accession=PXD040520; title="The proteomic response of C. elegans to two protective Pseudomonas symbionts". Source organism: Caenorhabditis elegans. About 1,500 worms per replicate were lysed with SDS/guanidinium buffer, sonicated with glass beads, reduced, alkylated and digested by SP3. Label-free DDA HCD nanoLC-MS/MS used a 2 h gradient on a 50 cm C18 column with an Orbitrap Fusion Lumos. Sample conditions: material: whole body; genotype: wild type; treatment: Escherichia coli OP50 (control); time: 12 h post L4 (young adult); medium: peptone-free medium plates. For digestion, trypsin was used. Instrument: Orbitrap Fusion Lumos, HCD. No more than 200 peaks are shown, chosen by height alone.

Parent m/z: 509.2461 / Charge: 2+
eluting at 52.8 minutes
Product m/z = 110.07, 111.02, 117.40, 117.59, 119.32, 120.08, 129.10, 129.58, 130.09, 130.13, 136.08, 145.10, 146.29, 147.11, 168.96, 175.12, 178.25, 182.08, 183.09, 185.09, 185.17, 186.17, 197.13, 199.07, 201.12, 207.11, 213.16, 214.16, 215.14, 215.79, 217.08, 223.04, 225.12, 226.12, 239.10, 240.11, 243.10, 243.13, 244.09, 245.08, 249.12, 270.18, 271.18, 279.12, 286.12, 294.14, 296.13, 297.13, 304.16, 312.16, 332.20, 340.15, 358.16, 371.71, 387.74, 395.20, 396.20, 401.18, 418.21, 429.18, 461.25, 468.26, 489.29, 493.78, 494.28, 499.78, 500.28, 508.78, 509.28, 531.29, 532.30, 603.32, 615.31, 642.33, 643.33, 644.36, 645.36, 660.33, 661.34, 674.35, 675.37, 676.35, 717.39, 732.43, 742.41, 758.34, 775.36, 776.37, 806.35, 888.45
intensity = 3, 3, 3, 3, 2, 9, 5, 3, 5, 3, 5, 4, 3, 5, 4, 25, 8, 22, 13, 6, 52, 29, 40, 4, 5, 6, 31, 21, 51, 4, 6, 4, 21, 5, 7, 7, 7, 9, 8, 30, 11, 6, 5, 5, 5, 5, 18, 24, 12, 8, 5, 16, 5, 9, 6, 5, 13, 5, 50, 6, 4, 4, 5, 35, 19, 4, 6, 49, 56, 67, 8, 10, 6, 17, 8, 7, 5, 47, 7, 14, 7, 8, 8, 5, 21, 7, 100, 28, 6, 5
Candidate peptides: {"ELDELNER": "almost certain, 99%"}
Modifications: none | Chemical formula: C41H68N12O18 | Monoisotopic mass: 1016.4775 Da | Error: +0.2 ppm | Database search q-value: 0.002 | Protein: Myosin-1 (myo-1, P02567) | Protein positions: 1149-1156 | Organism: Caenorhabditis elegans | Order taken from the database: none
Explained peaks: 175.12: y(1) | 215.14: a(2) | 217.08: internal-DE-CO | 225.12: b(2)-H2O | 243.13: b(2) | 244.09: internal-NE | 245.08: internal-DE | 304.16: y(2) | 340.15: b(3)-H2O | 358.16: b(3) | 401.18: y(3)-NH3 | 418.21: y(3) | 531.29: y(4) | 532.30: y(4) 13C | 642.33: y(5)-H2O | 643.33: y(5)-H2O 13C | 660.33: y(5) | 661.34: y(5) 13C | 758.34: y(6)-NH3 | 775.36: y(6) | 776.37: y(6) 13C | 888.45: y(7)